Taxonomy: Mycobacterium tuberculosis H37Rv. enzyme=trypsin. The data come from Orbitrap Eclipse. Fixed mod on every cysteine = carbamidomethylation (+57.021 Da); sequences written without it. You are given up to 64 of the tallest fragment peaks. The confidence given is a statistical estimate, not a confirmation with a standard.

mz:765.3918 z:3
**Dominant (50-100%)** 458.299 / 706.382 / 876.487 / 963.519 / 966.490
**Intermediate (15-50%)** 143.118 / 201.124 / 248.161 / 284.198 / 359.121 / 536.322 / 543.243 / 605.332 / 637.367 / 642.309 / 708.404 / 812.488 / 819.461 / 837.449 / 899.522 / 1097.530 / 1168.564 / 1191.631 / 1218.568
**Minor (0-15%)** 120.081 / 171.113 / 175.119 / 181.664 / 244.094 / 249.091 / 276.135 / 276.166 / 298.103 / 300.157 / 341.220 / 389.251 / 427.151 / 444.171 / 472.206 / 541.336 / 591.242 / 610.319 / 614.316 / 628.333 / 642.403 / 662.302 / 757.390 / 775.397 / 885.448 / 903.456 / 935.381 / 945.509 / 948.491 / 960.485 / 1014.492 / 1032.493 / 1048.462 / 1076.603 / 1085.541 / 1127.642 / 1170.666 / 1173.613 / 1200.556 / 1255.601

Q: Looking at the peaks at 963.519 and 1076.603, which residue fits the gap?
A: The residue matching the gap of 113.084 is leucine or isoleucine (L/I), residue mass 113.084.

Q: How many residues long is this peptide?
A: It contains 22 residues.

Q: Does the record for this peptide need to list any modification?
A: Yes, the peptide is modified: oxidation on M18.

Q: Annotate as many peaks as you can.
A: 248.161: y2; 458.299: y4; 605.332: y5; 706.382: y6; 819.461: y7; 876.487: y8; 963.519: y9; 1076.603: y10; 1191.631: y11; 171.113: b2; 284.198: b3; 341.220: b4; 628.333: b7; 775.397: b8; 903.456: b9; 1032.493: b10; 1218.568: b12; 541.336: y5-CH4SO; 812.488: y8-CH4SO; 899.522: y9-CH4SO; 945.509: y9-H2O; 1173.613: y11-H2O; 610.319: b7-H2O; 757.390: b8-H2O; 885.448: b9-H2O; 1014.492: b10-H2O; 1085.541: b11-H2O; 1200.556: b12-H2O; 143.118: a2; 201.124: internal-IS; 249.091: internal-TM[+15.9949]; 276.135: internal-FQ; 300.157: internal-ADI; 444.171: internal-QEAD; 120.081: F immonium

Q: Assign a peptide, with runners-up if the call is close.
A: GLIGTDAFQEADISGITM[+15.9949]PITK - 0.99
Likely co-fragmented peptide: DQDIAVIGGGDSAMEEATFLTR/3 at m/z 766.03, with 175.119: y1; 244.094: b2; 276.166: y2; 359.121: b3; 389.251: y3; 472.206: b4; 536.322: y4; 543.243: b5; 637.367: y5; 642.309: b6; 708.404: y6; 837.449: y7; 966.490: y8; 1097.530: y9; 1168.564: y10; 1255.601: y11